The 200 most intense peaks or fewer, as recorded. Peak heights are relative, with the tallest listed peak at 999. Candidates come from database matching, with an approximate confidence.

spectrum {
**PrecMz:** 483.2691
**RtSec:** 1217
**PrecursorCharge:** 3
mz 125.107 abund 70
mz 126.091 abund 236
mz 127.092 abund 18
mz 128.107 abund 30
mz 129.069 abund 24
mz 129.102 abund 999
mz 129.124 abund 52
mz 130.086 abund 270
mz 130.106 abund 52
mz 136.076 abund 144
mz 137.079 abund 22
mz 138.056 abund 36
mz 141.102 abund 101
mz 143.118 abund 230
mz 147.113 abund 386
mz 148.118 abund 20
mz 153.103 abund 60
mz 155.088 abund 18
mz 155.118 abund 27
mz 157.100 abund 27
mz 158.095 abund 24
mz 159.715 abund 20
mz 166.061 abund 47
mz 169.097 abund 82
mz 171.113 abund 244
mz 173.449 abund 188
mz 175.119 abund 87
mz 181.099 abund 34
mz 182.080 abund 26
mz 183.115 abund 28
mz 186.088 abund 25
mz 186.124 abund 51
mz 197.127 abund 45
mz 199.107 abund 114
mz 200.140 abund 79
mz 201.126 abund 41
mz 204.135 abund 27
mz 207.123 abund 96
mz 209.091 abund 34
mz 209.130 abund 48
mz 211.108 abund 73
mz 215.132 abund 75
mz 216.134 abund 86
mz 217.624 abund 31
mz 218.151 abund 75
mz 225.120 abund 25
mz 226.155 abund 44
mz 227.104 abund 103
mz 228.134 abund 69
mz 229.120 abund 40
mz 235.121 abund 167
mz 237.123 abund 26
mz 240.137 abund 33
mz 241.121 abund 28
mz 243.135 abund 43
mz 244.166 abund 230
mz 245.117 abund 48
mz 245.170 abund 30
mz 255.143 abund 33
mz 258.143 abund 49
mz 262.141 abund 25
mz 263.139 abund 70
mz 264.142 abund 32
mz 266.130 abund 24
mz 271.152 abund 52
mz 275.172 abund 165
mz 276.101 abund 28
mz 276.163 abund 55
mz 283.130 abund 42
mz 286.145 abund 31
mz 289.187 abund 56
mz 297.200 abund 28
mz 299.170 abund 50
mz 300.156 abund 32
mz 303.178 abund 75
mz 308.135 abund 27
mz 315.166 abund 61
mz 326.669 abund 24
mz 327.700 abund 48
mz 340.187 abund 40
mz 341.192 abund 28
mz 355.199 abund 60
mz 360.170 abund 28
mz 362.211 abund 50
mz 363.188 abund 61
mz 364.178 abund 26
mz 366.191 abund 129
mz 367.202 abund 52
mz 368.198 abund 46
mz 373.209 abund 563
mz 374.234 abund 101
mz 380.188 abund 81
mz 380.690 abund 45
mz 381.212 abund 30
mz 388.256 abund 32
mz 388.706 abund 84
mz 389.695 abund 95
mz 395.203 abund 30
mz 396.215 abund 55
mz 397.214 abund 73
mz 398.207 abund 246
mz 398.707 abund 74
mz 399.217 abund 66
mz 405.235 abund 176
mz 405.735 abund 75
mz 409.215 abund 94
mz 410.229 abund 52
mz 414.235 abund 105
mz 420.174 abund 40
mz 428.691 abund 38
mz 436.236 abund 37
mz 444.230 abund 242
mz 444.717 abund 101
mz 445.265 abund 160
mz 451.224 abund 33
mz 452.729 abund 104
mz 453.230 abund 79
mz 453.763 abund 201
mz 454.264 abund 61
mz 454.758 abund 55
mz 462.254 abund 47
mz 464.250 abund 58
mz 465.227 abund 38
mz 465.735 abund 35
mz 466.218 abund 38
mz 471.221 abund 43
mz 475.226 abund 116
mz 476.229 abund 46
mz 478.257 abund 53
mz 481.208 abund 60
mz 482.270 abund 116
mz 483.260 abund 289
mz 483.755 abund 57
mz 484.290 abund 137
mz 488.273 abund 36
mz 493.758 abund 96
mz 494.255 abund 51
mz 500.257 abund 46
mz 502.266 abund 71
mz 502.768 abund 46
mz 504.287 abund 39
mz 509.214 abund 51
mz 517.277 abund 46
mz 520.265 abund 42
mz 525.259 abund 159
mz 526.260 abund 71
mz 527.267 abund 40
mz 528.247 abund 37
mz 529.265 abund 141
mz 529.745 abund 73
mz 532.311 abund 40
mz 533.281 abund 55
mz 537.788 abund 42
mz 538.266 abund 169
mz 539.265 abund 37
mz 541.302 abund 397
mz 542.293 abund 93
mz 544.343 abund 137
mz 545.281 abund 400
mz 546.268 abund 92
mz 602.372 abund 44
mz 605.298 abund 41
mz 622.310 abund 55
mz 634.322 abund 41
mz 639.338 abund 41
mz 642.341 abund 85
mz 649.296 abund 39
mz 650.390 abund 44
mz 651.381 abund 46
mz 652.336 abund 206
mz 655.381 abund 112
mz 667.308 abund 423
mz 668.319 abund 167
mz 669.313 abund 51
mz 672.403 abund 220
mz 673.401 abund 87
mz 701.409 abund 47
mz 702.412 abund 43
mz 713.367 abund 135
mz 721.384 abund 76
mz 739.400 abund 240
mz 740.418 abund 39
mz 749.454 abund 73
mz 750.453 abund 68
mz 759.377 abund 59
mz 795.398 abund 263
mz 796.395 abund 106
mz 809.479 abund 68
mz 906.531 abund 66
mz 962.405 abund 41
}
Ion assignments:
147.113 → y1 +K
218.151 → y2 +A
275.172 → y3 +G
374.234 → y4 +V
544.343 → y6 +VA
672.403 → y7 +Q
809.479 → y8 +H
405.235 → y8(2+)
906.531 → y9 +P
453.763 → y9(2+)
171.113 → b1 +[Acetyl]-K
300.156 → b2 +E
207.123 → b3(2+) +L
542.293 → b4 +E
639.338 → b5 +P
388.706 → b6(2+) +H
452.729 → b7(2+) +Q
502.266 → b8(2+) +V
537.788 → b9(2+) +A
129.102 → y1-H2O
130.086 → y1-NH3
200.140 → y2-H2O
201.126 → y2-NH3
258.143 → y3-NH3
655.381 → y7-NH3
283.130 → b2-NH3
396.215 → b3-NH3
525.259 → b4-NH3
622.310 → b5-NH3
759.377 → b6-NH3
380.188 → b6-NH3(2+)
493.758 → b8-NH3(2+)
529.265 → b9-NH3(2+)
642.341 → b12-H2O(2+)
143.118 → a1
228.134 → int AVG
299.170 → int QVA
340.187 → int LEP
533.281 → int PHQVA
130.106 → y1-H2O 13C
148.118 → y1 13C
380.690 → b6-NH3(2+) 13C
405.735 → y8(2+) 13C
453.230 → b7(2+) 13C
454.264 → y9(2+) 13C
494.255 → b8-NH3(2+) 13C
502.768 → b8(2+) 13C
526.260 → b4-NH3 13C
527.267 → b4-NH3 13C2
673.401 → y7 13C
ID: [Acetyl]-KELEPHQVAVGAK (90%)
Modified residues: acetylation on the N-terminus
Calculated monoisotopic mass: 1446.7831 Da
Error: +1.7 ppm
Explained intensity: 34%
Backbone bonds with an ion: 12 of 12
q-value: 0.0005
Protein: FAD dependent oxidoreductase (fixC, D5REM2)
Measured neutral mass: 1446.785 Da
Residues whose order the peaks leave open: none

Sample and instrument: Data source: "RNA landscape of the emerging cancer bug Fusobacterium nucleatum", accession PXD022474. Sample source (organism): Fusobacterium nucleatum subsp. nucleatum ATCC 23726. Experimental condition: strain: ATCC 23726. The sample was digested using trypsin. Fragment spectra were generated by HCD and measured on Orbitrap Fusion.